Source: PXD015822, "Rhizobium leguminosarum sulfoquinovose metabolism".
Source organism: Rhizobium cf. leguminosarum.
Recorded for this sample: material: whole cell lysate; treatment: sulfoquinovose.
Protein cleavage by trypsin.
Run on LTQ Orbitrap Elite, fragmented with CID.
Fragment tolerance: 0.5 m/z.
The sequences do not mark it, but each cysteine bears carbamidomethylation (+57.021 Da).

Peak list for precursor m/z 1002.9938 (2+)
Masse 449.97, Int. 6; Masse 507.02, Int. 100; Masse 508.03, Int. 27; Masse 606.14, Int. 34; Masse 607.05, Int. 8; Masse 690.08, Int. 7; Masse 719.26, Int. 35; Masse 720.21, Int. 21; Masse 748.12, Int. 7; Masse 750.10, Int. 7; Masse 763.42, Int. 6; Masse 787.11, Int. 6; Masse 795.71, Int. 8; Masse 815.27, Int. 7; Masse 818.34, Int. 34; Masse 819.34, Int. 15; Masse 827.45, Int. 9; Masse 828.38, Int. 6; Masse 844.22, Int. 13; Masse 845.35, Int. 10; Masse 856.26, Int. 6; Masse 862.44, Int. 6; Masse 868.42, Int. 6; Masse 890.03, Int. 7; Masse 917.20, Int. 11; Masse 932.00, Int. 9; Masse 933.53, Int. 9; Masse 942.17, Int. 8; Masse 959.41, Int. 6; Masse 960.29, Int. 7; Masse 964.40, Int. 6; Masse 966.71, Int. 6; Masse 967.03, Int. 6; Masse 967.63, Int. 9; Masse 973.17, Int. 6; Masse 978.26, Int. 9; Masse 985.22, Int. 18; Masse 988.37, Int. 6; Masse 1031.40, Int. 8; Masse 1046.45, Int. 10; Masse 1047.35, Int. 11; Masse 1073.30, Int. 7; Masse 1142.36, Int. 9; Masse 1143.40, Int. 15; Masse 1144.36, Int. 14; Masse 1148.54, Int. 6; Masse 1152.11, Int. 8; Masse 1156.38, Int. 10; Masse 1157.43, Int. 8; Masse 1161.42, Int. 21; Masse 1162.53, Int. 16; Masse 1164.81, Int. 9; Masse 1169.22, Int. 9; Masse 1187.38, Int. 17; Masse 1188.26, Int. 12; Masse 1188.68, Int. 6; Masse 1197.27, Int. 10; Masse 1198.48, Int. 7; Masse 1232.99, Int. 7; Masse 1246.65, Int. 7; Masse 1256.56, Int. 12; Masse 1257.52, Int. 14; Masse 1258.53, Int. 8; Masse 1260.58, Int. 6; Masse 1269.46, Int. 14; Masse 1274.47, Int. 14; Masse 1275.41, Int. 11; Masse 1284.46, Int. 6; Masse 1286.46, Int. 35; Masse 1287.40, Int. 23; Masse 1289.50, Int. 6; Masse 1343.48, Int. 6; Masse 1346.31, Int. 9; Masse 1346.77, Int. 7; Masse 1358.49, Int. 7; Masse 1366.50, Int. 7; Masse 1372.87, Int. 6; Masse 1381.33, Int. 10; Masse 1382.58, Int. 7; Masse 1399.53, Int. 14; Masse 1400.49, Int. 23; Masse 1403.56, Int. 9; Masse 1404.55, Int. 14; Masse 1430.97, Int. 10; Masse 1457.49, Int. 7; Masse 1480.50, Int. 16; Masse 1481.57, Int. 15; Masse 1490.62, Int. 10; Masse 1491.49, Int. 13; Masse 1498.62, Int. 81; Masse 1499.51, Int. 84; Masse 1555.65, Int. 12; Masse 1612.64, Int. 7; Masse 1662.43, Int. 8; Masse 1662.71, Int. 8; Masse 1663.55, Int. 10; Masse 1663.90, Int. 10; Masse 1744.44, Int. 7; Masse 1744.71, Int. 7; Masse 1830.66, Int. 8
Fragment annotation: 449.97 (y4); 507.02 (y5 +G); 606.14 (y6 +V); 719.26 (y7 +L); 818.34 (y8 +V); 1046.45 (y10 +EV); 1161.42 (y11 +D); 1274.47 (y12 +I); 1403.56 (y13 +E); 1490.62 (y14 +S); 1662.71 (y16 +TA); 844.22 (b9); 959.41 (b10 +D); 1187.38 (b12 +EV); 1286.46 (b13 +V); 1399.53 (b14 +L); 1498.62 (b15 +V); 1555.65 (b16 +G); 1612.64 (b17 +G); 1830.66 (b19 +MS); 1143.40 (y11-H2O); 1256.56 (y12-H2O); 1257.52 (y12-NH3); 1744.71 (y17-NH3); 508.03 (y5 13C); 607.05 (y6 13C); 720.21 (y7 13C); 819.34 (y8 13C); 1144.36 (y11-H2O 13C); 1162.53 (y11 13C); 1188.26 (b12 13C); 1275.41 (y12 13C); 1287.40 (b13 13C); 1499.51 (b15 13C); 1663.55 (y16 13C)
Interpretation: DAGVTASEIDEVVLVGGMSR [99%]
Mods: none | Monoisotopic mass: 2003.9834 Da | Error: -5.1 ppm | Bond coverage: 13 of 19 | Observed mass: 2003.973 Da | Order not fixed by the main ion series: D1-V4, T5-A6, E11-V12, M18-S19